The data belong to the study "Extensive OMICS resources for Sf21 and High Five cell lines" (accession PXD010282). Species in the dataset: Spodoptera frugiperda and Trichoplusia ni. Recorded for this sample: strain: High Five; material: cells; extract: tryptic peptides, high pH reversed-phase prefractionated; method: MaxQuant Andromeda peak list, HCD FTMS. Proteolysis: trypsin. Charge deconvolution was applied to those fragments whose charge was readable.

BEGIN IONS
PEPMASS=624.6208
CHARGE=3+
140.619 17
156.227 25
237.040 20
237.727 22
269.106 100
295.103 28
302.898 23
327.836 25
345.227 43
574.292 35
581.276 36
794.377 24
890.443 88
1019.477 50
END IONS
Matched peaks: 269.106 is b2, 345.227 is y3, 574.292 is y5, 890.443 is y8, 1019.477 is y9
Call: MHNGLYHESQTNDLGR - 90%
Formula: C77H118N26O27S | Calculated monoisotopic mass: 1870.8380 Da | Measured neutral mass: 1870.841 Da | Order taken from the database: M1-H2, N3-H7, S9-T11, N12-D13, L14-R16